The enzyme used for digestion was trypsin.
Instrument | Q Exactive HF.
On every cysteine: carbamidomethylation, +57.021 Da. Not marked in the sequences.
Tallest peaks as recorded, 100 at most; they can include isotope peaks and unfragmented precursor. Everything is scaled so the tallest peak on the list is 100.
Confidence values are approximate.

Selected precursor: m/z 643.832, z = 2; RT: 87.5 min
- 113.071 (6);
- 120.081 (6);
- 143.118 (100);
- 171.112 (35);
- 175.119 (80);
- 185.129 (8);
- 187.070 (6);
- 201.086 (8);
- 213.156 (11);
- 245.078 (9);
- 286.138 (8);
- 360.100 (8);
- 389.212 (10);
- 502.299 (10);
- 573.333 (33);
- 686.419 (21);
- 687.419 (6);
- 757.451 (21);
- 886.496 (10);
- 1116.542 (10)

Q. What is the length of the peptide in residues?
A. Length: 12 residues.

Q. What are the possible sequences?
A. GLDDEALALVDR
Est. probability: 0.99

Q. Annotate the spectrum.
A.
ion	m/z
a2	143.118
b2	171.112
y1	175.119
internal AL	185.129
internal EA	201.086
internal DE	245.078
b3	286.138
internal DDE	360.100
y3	389.212
y4	502.299
y5	573.333
y6	686.419
y6 13C	687.419
y7	757.451
y8	886.496
y10	1116.542

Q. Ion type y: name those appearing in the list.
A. y1, y3, y4, y5, y6, y7, y8 and y10.

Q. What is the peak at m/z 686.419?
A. m/z 686.419 is due to y6, that is, the last 6 residues (LALVDR), charge 1+.

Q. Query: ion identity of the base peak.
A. The m/z 143.118 peak is a2, meaning the first 2 residues (GL), charge 1+, minus CO.

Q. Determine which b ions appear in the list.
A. b2 and b3.